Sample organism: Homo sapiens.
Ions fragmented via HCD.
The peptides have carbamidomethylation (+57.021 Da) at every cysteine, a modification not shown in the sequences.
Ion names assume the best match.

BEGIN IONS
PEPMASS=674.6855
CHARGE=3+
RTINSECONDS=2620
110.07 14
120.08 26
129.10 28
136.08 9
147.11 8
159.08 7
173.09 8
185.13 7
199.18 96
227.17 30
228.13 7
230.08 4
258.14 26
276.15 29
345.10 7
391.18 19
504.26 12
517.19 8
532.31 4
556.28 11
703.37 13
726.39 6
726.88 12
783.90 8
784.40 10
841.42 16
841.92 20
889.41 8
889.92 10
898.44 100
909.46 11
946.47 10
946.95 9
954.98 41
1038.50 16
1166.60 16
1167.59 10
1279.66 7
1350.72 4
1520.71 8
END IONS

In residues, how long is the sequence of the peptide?
It has 17 residues.

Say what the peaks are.
- Imm-Y, 136.08
- internal TA, 173.09
- internal AL, 185.13
- a2, 199.18
- b2, 227.17
- internal LN, 228.13
- internal ND, 230.08
- internal KE, 258.14
- internal NDD, 345.10
- y12²⁺, 726.39
- y13²⁺, 783.90
- y13²⁺ M+1, 784.40
- y14²⁺, 841.42
- y14²⁺ M+1, 841.92
- y15-NH3²⁺, 889.92
- y15²⁺, 898.44
- y7, 909.46
- y16-NH3²⁺, 946.47
- y16²⁺, 954.98
- y8, 1038.50
- y9, 1166.60
- y11, 1350.72

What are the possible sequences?
ILNDDTALKEYKIDEKN (confident, 99%)